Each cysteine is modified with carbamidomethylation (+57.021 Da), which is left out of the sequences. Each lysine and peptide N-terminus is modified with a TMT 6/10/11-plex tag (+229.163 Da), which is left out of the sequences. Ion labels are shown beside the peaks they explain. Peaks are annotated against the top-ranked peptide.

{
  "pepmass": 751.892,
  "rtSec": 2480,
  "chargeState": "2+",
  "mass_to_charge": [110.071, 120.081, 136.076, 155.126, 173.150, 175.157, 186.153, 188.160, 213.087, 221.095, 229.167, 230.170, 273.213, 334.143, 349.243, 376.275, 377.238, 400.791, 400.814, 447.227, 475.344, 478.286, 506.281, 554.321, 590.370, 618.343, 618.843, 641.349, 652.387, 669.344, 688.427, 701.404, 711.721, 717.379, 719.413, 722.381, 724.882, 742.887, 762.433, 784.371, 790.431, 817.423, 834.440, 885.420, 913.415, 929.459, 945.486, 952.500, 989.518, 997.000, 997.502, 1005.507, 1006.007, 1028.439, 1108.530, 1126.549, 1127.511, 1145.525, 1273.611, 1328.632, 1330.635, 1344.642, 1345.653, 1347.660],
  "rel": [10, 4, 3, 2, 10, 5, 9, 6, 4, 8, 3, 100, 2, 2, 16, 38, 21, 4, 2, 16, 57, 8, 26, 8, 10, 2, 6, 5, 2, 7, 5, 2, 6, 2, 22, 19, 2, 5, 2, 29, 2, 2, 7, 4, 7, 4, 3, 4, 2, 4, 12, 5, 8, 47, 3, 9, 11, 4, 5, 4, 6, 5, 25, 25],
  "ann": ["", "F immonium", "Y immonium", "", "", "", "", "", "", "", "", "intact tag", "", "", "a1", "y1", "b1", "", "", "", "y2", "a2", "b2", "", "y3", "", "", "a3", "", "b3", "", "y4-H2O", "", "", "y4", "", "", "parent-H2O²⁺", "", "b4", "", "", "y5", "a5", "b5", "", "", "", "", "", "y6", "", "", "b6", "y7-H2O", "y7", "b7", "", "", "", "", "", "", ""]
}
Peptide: FEYDEDVK
Probability: 0.99
Lower-ranked matches: none
Calculated mass: 1501.7706 Da
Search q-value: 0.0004
Taxon: Rattus norvegicus

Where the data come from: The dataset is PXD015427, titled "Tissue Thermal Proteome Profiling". Species of origin: Rattus norvegicus. The sample was digested using trypsin. Fragment spectra were generated by HCD and measured on Q Exactive.